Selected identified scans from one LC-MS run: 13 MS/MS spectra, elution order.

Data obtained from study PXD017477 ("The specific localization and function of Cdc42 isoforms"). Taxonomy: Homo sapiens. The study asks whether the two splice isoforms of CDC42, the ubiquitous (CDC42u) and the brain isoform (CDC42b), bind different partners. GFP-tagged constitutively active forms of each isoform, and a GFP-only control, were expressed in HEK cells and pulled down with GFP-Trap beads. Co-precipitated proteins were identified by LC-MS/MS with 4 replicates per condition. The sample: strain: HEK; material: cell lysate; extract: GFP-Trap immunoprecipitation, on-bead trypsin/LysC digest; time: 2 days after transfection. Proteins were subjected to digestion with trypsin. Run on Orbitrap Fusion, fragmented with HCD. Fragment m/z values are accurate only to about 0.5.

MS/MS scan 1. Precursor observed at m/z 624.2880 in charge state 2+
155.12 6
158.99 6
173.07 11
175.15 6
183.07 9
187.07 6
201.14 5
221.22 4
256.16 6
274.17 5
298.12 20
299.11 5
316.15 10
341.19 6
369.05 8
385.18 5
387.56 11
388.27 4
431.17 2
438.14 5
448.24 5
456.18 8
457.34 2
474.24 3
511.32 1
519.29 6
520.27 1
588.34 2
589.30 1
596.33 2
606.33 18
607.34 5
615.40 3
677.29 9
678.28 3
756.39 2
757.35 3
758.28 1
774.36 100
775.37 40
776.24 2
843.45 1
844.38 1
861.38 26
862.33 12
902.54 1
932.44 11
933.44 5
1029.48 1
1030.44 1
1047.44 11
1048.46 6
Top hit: EADASPASAGICR - good, 90%
Assigned peaks: a2 at 173.07 | y1 at 175.15 | b2-H2O at 183.07 | b2 at 201.14 | b3-H2O at 298.12 | b3 at 316.15 | b4-H2O at 369.05 | y8 2+ at 387.56 | y4 at 448.24 | b5-H2O at 456.18 | b5-H2O M+1 at 457.34 | b5 at 474.24 | y5 at 519.29 | y5 M+1 at 520.27 | y6-H2O at 588.34 | y6 at 606.33 | y6 M+1 at 607.34 | parent-H2O 2+ at 615.40 | y7 at 677.29 | y7 M+1 at 678.28 | y8-H2O at 756.39 | y8-NH3 at 757.35 | y8-NH3 M+1 at 758.28 | y8 at 774.36 | y8 M+1 at 775.37 | y9-H2O at 843.45 | y9 at 861.38 | y9 M+1 at 862.33 | y10 at 932.44 | y10 M+1 at 933.44 | y11-H2O at 1029.48 | y11 at 1047.44 | y11 M+1 at 1048.46

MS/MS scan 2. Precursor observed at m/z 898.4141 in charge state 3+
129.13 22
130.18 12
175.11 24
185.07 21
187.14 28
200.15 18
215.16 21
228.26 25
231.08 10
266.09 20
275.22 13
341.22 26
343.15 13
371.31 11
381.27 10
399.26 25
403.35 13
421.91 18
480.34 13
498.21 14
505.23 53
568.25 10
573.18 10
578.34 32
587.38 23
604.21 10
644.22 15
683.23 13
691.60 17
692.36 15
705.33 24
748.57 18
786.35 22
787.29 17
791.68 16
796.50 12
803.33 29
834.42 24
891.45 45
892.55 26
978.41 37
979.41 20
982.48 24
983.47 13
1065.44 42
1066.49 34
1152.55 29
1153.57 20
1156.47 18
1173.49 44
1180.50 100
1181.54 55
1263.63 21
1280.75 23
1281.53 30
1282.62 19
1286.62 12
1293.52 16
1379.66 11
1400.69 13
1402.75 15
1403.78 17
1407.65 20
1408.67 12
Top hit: QTSNRSEPSGEINIDSSGETVGSGER - firm, 99%
Intensity explained: 51%
Assigned peaks: y1 at 175.11 | y3-H2O at 343.15 | y5 at 505.23 | b11 2+ or b5 at 587.38 | y6 at 604.21 | y7 at 705.33 | b14-H2O 2+ at 748.57 | b7-NH3 at 786.35 | b7 at 803.33 | y8 at 834.42 | y9 at 891.45 | y9 M+1 at 892.55 | y10 at 978.41 | y10 M+1 at 979.41 | y11 at 1065.44 | y11 M+1 at 1066.49 | b11-NH3 at 1156.47 | b11 at 1173.49 | y12 at 1180.50 | y12 M+1 at 1181.54 | b12 at 1286.62 | y13 at 1293.52 | b13 at 1400.69 | y14 at 1407.65 | y14 M+1 at 1408.67

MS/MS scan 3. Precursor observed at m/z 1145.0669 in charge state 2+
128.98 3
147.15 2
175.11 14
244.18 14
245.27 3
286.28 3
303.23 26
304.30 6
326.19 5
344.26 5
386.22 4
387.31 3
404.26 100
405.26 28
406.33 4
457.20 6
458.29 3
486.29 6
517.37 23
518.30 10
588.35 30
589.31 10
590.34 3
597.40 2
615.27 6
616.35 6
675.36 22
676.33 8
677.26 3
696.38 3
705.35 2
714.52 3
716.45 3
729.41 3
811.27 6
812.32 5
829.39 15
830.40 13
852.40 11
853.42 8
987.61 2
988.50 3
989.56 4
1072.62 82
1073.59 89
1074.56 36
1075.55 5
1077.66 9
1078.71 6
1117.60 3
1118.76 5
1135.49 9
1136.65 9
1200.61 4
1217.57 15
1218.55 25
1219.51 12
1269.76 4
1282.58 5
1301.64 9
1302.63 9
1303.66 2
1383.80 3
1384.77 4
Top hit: KDPTGMDPDDIWQLSSSLKR - good, 90%
Intensity explained: 11%
Assigned peaks: y1 at 175.11 | b2 at 244.18 | y2-NH3 at 286.28 | y2 at 303.23 | y4-NH3 at 486.29 | y5 at 590.34 | y10-NH3 at 1200.61 | y10 at 1217.57

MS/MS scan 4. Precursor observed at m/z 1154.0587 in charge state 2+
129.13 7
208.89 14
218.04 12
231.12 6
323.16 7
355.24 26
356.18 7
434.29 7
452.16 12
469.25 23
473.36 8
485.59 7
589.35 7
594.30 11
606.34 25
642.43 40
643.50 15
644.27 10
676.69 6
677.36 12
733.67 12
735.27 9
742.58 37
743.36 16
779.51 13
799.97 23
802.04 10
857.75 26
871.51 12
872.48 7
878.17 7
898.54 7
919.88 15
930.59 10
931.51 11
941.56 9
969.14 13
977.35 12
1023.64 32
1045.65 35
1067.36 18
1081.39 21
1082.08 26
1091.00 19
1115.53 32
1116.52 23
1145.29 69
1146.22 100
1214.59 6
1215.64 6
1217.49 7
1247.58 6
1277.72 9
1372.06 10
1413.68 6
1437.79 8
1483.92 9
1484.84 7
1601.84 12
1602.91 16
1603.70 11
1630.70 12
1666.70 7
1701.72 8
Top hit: VMTFDDDIRVPFGHAHNHAK - firm, 99%
Intensity explained: 45%
Assigned peaks: y1-H2O at 129.13 | y2 at 218.04 | b2 at 231.12 | y3 at 355.24 | y3 M+1 at 356.18 | y4-NH3 at 452.16 | y4 at 469.25 | y5-NH3 at 589.35 | b5 at 594.30 | y5 at 606.34 | y6 at 677.36 | y13 2+ at 742.58 | y14 2+ at 799.97 | y15 2+ at 857.75 | y8 at 871.51 | y8 M+1 at 872.48 | b18 2+ at 1045.65 | y10 at 1115.53 | y10 M+1 at 1116.52 | parent-H2O 2+ at 1145.29 | y11 at 1214.59 | y11 M+1 at 1215.64 | y13 at 1483.92 | y13 M+1 at 1484.84 | b14 at 1630.70 | b15 at 1701.72

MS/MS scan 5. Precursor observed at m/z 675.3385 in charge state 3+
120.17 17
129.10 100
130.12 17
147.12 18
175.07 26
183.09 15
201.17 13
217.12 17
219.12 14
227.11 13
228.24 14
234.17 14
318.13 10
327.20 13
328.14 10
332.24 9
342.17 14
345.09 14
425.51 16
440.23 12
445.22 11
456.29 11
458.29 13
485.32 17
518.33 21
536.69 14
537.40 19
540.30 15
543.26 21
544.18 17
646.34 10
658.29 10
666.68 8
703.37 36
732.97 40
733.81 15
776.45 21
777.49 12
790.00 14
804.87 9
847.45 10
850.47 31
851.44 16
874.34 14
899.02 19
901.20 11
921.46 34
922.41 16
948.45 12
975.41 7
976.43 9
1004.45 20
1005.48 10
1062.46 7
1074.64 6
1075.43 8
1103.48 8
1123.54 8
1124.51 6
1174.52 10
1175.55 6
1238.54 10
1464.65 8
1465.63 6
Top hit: KVFANPEDCVAFGKGENAK - good, 90%
Assigned peaks: immonium F at 120.17 | y1-H2O at 129.10 | y1 at 147.12 | y2-NH3 at 201.17 | b2 at 228.24 | y3 at 332.24 | y5 at 518.33 | b5-NH3 or b10-H2O 2+ at 543.26 | y6 at 646.34 | y7 at 703.37 | y14 2+ at 732.97 | y15 2+ at 790.00 | y8 at 850.47 | y8 M+1 at 851.44 | y17 2+ at 899.02 | y9 at 921.46 | y9 M+1 at 922.41 | y18 2+ at 948.45 | b9 at 1004.45 | b9 M+1 at 1005.48 | b10 at 1103.48 | y11 at 1123.54 | y11 M+1 at 1124.51 | b11 at 1174.52 | b11 M+1 at 1175.55 | y12 at 1238.54 | y14 at 1464.65 | y14 M+1 at 1465.63

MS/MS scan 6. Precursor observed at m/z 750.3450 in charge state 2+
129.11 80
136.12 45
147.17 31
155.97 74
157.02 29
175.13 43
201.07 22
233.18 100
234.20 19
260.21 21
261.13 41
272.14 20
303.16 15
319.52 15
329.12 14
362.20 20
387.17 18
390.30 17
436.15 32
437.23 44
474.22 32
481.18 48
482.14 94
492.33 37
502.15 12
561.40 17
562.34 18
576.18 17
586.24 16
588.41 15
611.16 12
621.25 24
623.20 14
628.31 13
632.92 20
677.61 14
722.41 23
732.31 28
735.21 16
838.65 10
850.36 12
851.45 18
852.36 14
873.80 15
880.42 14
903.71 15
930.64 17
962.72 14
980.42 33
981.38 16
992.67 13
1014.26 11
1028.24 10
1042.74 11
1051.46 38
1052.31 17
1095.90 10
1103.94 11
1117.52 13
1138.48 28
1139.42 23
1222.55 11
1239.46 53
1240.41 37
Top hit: LFTSAEETFSHCK - good, 90%
Assigned peaks: y1-H2O at 129.11 | y1 at 147.17 | a2 at 233.18 | b2 at 261.13 | b3 at 362.20 | y3 at 387.17 | y4 at 474.22 | a5 at 492.33 | y5 at 621.25 | y6 at 722.41 | y7 at 851.45 | y8 at 980.42 | y8 M+1 at 981.38 | y9 at 1051.46 | y9 M+1 at 1052.31 | y10 at 1138.48 | y10 M+1 at 1139.42 | y11-NH3 or a11 at 1222.55 | y11 at 1239.46 | y11 M+1 at 1240.41

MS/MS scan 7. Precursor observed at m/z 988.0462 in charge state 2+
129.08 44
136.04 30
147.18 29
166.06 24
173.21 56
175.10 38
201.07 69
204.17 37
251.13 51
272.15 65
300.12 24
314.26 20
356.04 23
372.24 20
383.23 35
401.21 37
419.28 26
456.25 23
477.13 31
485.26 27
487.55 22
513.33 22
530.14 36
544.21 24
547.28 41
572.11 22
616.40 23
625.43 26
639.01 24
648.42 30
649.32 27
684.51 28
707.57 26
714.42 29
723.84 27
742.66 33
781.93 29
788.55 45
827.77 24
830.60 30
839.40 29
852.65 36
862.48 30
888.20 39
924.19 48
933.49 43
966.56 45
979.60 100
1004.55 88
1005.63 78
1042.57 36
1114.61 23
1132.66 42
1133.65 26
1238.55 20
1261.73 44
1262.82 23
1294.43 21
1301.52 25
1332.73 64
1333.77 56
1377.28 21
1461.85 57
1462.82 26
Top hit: TVAELEAEKAATITPFRK - firm, 99%
Intensity explained: 48%
Assigned peaks: y1-H2O at 129.08 | y1 at 147.18 | a2 at 173.21 | b2 at 201.07 | b3 at 272.15 | b4-H2O at 383.23 | b4 at 401.21 | y4 at 547.28 | b6-H2O at 625.43 | y5 at 648.42 | b7 at 714.42 | y15 2+ at 852.65 | y7 at 862.48 | y16 2+ at 888.20 | y8 at 933.49 | y9 at 1004.55 | b10 at 1042.57 | y10-H2O at 1114.61 | y10 at 1132.66 | y10 M+1 at 1133.65 | y11 at 1261.73 | y11 M+1 at 1262.82 | y12 at 1332.73 | y12 M+1 at 1333.77 | y13 at 1461.85 | y13 M+1 at 1462.82

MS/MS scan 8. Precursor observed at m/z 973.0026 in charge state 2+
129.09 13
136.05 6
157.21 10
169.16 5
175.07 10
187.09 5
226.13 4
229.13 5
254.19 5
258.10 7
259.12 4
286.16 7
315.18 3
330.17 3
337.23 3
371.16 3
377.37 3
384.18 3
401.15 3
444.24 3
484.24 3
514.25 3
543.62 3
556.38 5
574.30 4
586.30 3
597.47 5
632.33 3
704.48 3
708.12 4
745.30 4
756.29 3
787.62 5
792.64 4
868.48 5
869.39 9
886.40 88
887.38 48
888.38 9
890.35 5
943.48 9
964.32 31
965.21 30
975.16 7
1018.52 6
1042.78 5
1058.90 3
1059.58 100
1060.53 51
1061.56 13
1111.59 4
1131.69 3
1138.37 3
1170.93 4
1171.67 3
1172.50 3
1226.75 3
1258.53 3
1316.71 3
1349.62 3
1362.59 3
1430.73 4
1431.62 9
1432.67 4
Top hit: RPTEICADPQFIIGGATR - good, 90%
Assigned peaks: a1 at 129.09 | y1-H2O at 157.21 | y1 at 175.07 | a2 at 226.13 | b2 at 254.19 | y2-H2O at 258.10 | y3-NH3 at 330.17 | b3-H2O at 337.23 | y5-NH3 at 444.24 | b4 at 484.24 | y6 at 574.30 | b5 at 597.47 | b8-H2O at 868.48 | b8-NH3 at 869.39 | b8 at 886.40 | b8 M+1 at 887.38 | parent-H2O 2+ at 964.32 | y10 at 1059.58 | y10 M+1 at 1060.53 | b10 at 1111.59 | b11 at 1258.53

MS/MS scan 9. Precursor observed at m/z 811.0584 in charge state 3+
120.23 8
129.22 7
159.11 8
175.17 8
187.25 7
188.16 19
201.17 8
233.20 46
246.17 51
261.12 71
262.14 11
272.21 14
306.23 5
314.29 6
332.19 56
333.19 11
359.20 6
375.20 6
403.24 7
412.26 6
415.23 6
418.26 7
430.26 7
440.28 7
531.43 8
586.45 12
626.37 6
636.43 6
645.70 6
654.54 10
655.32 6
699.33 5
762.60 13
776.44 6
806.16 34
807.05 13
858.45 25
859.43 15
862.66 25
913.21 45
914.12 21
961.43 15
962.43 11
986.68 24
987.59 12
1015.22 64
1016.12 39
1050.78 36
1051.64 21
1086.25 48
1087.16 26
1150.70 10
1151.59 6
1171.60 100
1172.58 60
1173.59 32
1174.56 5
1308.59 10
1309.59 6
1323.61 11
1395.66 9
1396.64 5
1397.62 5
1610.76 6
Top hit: MEAAGFTISGASHPICPVMLGDAR - good, 90%
Assigned peaks: immonium F at 120.23 | y1 at 175.17 | a2 at 233.20 | y2 at 246.17 | b2 at 261.12 | b3 at 332.19 | a4 at 375.20 | b4 at 403.24 | y4 at 418.26 | y5 at 531.43 | y11 2+ at 586.45 | y15 2+ at 762.60 | y16 2+ at 806.16 | y8 at 858.45 | y8 M+1 at 859.43 | y17 2+ at 862.66 | y18 2+ at 913.21 | y9 at 961.43 | y9 M+1 at 962.43 | y19 2+ at 986.68 | y20 2+ at 1015.22 | y21 2+ at 1050.78 | y22 2+ at 1086.25 | y23 2+ at 1150.70 | y11 at 1171.60 | y11 M+1 at 1172.58 | y12 at 1308.59 | y12 M+1 at 1309.59 | y13 at 1395.66 | y13 M+1 at 1396.64 | y16 at 1610.76

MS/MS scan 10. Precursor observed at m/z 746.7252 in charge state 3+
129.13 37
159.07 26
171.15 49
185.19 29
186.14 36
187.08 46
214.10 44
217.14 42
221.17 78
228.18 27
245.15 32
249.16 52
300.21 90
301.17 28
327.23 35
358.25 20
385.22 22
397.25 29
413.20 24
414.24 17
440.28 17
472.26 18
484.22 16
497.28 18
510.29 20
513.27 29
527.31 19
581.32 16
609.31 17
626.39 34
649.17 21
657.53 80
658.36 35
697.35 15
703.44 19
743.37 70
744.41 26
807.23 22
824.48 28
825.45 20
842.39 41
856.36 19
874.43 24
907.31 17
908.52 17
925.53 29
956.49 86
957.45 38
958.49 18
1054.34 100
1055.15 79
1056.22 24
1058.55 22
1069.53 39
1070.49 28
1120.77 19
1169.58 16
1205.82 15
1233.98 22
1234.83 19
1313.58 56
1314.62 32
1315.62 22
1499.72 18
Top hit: LGEINVIGEPFLNVNCEHIK - good, 90%
Assigned peaks: y1-H2O at 129.13 | b2 at 171.15 | b3 at 300.21 | a4 at 385.22 | y3 at 397.25 | b4 at 413.20 | b5-NH3 at 510.29 | b5 at 527.31 | b6 at 626.39 | y11 2+ at 657.53 | y6 at 743.37 | y6 M+1 at 744.41 | y14 2+ at 807.23 | y7-H2O at 824.48 | y7 at 842.39 | y15 2+ at 856.36 | b9-NH3 at 908.52 | b9 at 925.53 | y8 at 956.49 | y8 M+1 at 957.45 | y9 at 1069.53 | y9 M+1 at 1070.49 | b11 at 1169.58 | y11 at 1313.58 | y11 M+1 at 1314.62 | y13 at 1499.72

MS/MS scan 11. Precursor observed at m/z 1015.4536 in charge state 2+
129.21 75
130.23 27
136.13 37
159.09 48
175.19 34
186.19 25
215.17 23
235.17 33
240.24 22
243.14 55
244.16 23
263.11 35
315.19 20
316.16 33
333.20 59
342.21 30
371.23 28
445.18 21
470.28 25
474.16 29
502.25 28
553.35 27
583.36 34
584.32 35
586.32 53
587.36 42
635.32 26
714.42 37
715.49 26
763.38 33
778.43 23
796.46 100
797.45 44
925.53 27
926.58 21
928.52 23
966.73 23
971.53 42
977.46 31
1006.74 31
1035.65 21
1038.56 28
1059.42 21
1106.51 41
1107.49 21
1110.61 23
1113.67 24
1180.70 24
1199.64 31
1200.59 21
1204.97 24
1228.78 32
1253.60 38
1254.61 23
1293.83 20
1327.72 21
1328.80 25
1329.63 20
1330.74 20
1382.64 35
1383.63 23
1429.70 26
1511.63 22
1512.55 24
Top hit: QGFWEEFETLQQQECK - good, 90%
Assigned peaks: y1-H2O at 129.21 | immonium W at 159.09 | b2 at 186.19 | b3-H2O at 315.19 | b3-NH3 at 316.16 | b3 at 333.20 | b4-NH3 at 502.25 | y5 at 635.32 | y6 at 763.38 | y8 at 977.46 | parent-H2O 2+ at 1006.74 | y9 at 1106.51 | y9 M+1 at 1107.49 | y10 at 1253.60 | y10 M+1 at 1254.61 | y11 at 1382.64 | y11 M+1 at 1383.63 | y12 at 1511.63 | y12 M+1 at 1512.55

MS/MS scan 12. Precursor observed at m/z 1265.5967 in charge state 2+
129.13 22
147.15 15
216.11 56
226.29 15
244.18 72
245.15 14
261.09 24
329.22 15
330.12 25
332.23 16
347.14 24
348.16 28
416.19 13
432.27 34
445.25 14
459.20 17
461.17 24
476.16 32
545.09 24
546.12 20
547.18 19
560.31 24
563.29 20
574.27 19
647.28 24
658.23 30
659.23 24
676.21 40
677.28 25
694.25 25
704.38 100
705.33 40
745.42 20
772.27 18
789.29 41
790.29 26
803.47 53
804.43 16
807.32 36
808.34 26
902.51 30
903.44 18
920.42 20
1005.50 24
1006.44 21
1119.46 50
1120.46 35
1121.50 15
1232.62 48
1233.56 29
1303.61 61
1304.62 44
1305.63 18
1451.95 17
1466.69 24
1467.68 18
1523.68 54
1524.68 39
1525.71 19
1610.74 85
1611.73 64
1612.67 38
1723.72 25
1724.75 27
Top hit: SQMESMLISGYALNCVVGSQGMPK - good, 90%
Assigned peaks: y1-H2O at 129.13 | y1 at 147.15 | b2 at 216.11 | y2 at 244.18 | b3-H2O at 329.22 | b3-NH3 at 330.12 | b3 at 347.14 | y4 at 432.27 | b4-NH3 at 459.20 | b4 at 476.16 | b5-H2O at 545.09 | y5 at 560.31 | b5 at 563.29 | y6 at 647.28 | b6-H2O at 676.21 | b6 at 694.25 | y7 at 704.38 | y7 M+1 at 705.33 | b7-H2O at 789.29 | y8 at 803.47 | y8 M+1 at 804.43 | b7 at 807.32 | y9 at 902.51 | b8 at 920.42 | y10 at 1005.50 | y11 at 1119.46 | y11 M+1 at 1120.46 | y12 at 1232.62 | y12 M+1 at 1233.56 | y13 at 1303.61 | y13 M+1 at 1304.62 | y14 at 1466.69 | y14 M+1 at 1467.68 | y15 at 1523.68 | y15 M+1 at 1524.68 | b14 at 1525.71 | y16 at 1610.74 | y16 M+1 at 1611.73 | y17 at 1723.72 | y17 M+1 at 1724.75

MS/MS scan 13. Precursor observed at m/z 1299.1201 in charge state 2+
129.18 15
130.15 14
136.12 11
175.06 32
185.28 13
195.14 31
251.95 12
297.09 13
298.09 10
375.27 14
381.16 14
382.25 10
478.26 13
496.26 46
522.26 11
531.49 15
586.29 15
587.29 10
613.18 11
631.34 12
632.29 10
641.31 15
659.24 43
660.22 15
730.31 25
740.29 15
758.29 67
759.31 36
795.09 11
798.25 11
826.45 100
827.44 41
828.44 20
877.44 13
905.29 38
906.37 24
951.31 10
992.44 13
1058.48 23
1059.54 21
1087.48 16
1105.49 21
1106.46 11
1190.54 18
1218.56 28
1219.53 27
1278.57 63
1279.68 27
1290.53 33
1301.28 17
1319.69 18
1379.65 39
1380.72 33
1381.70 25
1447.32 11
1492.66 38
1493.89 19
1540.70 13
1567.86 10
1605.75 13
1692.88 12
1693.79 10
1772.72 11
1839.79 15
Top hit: HGGEDYVFSLLTGYCEPPTGVSLR - good, 90%
Assigned peaks: immonium Y at 136.12 | y1 at 175.06 | b2 at 195.14 | b3 at 251.95 | y3 at 375.27 | b4 at 381.16 | b5-H2O at 478.26 | b5 at 496.26 | y5 at 531.49 | b6-H2O at 641.31 | b6 at 659.24 | b6 M+1 at 660.22 | a7 at 730.31 | b7-H2O at 740.29 | b7 at 758.29 | b7 M+1 at 759.31 | y8 at 826.45 | y8 M+1 at 827.44 | a8 or b16-H2O 2+ at 877.44 | b8 at 905.29 | b8 M+1 at 906.37 | b9 at 992.44 | y10 at 1058.48 | b10-H2O at 1087.48 | b10 at 1105.49 | b10 M+1 at 1106.46 | a11 at 1190.54 | b11 at 1218.56 | b11 M+1 at 1219.53 | y12 at 1278.57 | y12 M+1 at 1279.68 | parent-H2O 2+ at 1290.53 | b12 at 1319.69 | y13 at 1379.65 | y13 M+1 at 1380.72 | y14 at 1492.66 | y15 at 1605.75 | y16 at 1692.88 | y16 M+1 at 1693.79 | y17 at 1839.79